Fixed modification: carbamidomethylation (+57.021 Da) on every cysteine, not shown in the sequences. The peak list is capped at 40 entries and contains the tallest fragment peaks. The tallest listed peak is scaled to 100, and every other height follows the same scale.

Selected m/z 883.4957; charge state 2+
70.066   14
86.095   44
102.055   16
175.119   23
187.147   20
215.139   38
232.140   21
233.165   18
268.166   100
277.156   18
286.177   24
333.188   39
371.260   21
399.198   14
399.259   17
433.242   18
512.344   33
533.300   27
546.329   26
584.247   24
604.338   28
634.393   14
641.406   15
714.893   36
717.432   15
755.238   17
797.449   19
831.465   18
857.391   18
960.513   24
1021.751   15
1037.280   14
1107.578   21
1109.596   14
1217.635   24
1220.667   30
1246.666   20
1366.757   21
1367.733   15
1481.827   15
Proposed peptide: LTAIFLFENLASLTGR
Estimated probability: 99%
PTMs: none | Chemical formula: C82H132N20O23 | Precursor mass error: -0.3 ppm | Share of listed intensity explained: 61% | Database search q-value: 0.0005 | Taxon: Equus caballus | Measured neutral mass: 1764.977 Da | Order not shown by the fragments: L1-T2, S12-L13
Matched peaks:
70.066   14 = unassigned
86.095   44 = immonium L/I
102.055   16 = immonium E
175.119   23 = y_1+
187.147   20 = a_2+
215.139   38 = b_2+
232.140   21 = y_2+
233.165   18 = unassigned
268.166   100 = b_3-H2O+
277.156   18 = unassigned
286.177   24 = b_3+
333.188   39 = y_3+
371.260   21 = unassigned
399.198   14 = unassigned
399.259   17 = b_4+
433.242   18 = TAIF internal
512.344   33 = unassigned
533.300   27 = y_5+
546.329   26 = b_5+
584.247   24 = unassigned
604.338   28 = y_6+
634.393   14 = unassigned
641.406   15 = b_6-H2O+
714.893   36 = unassigned
717.432   15 = y_7+
755.238   17 = unassigned
797.449   19 = unassigned
831.465   18 = y_8+
857.391   18 = unassigned
960.513   24 = y_9+
1021.751   15 = unassigned
1037.280   14 = unassigned
1107.578   21 = y_10+
1109.596   14 = unassigned
1217.635   24 = unassigned
1220.667   30 = y_11+
1246.666   20 = unassigned
1366.757   21 = unassigned
1367.733   15 = y_12+
1481.827   15 = unassigned

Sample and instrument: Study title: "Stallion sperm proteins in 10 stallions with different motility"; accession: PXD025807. Sample organism: Equus caballus. The sample: material: spermatozoa; method: reversed-phase UHPLC, positive ESI, Q-TOF, auto MS/MS, label-free. Digestion: trypsin. Peptide fragmentation: CID.